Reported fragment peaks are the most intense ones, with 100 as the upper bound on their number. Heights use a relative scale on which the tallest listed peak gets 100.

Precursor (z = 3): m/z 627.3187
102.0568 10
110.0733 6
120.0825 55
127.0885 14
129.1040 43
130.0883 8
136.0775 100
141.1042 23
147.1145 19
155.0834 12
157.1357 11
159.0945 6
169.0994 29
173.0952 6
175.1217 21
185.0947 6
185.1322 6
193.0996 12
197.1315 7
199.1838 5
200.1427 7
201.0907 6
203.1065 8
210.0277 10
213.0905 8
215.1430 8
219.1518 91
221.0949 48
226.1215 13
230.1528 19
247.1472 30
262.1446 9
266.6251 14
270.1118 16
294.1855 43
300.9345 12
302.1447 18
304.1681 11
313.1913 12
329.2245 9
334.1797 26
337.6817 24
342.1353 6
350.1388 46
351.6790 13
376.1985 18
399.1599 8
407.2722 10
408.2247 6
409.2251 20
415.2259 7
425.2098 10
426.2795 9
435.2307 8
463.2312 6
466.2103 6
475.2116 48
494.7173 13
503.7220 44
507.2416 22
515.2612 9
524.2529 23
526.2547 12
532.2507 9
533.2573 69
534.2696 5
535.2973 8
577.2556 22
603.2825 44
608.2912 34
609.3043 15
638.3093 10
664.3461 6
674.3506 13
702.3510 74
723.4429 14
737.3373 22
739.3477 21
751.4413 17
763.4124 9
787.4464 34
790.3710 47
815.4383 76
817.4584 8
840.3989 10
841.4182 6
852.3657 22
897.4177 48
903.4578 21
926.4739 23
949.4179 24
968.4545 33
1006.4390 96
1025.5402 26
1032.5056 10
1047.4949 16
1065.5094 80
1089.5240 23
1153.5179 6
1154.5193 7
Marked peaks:
Y immonium	136.0775
y1	175.1217
internal PAG	226.1215
b4 2+	266.6251
b5 2+	302.1447
b6 2+	351.6790
b7 2+	408.2247
y3	409.2251
y4	524.2529
y10 2+	533.2573
b5	603.2825
b6	702.3510
y6	739.3477
b7-CH4SO	751.4413
a7	787.4464
b7	815.4383
y7	840.3989
y8	897.4177
y9	968.4545
y10-H2O	1047.4949
y10	1065.5094
Proposed sequence: RPMM[Oxidation]AVIPAGTTNDYAR
Est. probability: 60%
Competing matches: RPM[Oxidation]MAVIPAGTTNDYAR (35%)
The peaks do not settle the modification site.
Measured neutral mass: 1878.934 Da
Apparently also in the isolation window: YGEIYTTYDK/2 at m/z 626.80, with y1 147.1145, b2 221.0949, y2 262.1446, b3 350.1388, y3 425.2098, y4 526.2547, y6 790.3710, y7 903.4578, y8 1032.5056, y9 1089.5240

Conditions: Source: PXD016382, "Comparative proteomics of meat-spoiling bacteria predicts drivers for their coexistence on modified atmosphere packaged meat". Experimental condition: material: bacterial cells; medium: meat simulation medium; time: exponential growth phase. Enzyme: trypsin. These are HCD spectra acquired on Q Exactive HF-X.